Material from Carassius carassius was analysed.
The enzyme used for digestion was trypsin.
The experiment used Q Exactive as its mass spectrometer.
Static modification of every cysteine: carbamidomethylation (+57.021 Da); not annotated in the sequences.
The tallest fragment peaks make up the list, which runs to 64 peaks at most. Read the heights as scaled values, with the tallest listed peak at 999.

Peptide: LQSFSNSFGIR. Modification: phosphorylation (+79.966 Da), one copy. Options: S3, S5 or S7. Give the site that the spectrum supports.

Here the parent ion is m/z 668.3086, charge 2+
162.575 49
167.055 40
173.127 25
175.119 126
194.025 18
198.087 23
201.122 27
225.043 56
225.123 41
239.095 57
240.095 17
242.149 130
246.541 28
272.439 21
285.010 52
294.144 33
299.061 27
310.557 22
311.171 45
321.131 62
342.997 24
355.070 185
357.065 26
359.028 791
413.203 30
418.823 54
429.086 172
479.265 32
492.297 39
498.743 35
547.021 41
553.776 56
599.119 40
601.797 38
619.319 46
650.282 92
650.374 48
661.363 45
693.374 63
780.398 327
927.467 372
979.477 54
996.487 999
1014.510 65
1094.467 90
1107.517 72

The modification is located at S3, i.e. LQS[Phospho]FSNSFGIR. S3 accounts for y7 at 780.398 and y8 at 927.467, which S5 cannot do. Fits S3, not S7: y6 at 693.374, y7 at 780.398 and y8 at 927.467.

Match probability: 99%
Peak annotations: 175.119: y1 | 225.123: b2-17 | 242.149: b2 | 311.171: b3-98 | 492.297: y4 | 498.743: y9-98^2+ | 619.319: prec-98^2+ | 693.374: y6 | 780.398: y7 | 927.467: y8 | 996.487: y9-98 | 1094.467: y9